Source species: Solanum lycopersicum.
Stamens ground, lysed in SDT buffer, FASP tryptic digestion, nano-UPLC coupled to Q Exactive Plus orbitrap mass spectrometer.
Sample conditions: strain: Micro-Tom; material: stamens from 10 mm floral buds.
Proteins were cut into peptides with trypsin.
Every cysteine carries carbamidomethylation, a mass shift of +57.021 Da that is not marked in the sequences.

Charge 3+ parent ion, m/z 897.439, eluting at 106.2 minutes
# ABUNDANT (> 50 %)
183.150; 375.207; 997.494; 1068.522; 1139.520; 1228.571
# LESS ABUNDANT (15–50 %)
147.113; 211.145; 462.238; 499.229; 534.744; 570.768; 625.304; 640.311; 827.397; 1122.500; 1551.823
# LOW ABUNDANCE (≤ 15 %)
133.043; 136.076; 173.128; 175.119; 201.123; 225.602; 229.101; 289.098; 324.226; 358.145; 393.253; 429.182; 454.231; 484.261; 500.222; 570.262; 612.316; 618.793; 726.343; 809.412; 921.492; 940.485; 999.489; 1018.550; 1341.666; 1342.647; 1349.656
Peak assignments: y1+ +K 147.113, y3+ +PM 375.207, y4+ +S 462.238, y5+ +Y 625.304, y6+ +T 726.343, y7+ +T 827.397, y8+ +I 940.485, y9+ +G 997.494, y11+ +CA 1228.571, y12+ +L 1341.666, b5+ 640.311, b10+ 1139.520, b12+ +PL 1349.656, b10-NH3+ 1122.500, a5+ 612.316, internal LP-CO 183.150, internal LP 211.145, internal PM 229.101, internal CAG 289.098, internal PLL 324.226, internal PME 358.145, internal PMEA 429.182, internal PENL 454.231, internal PLLC 484.261, imm. C(cam) 133.043, imm. Y 136.076
Peptide: WPENLPMEAAPLLCAGITTYSPMK, near certain
Molecular formula: C121H188N28O35S3; Theoretical neutral mass: 2689.2954 Da; Share of listed intensity explained: 70%; Backbone bonds with an ion: 12 of 23; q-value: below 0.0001; Protein's organism: Solanum lycopersicum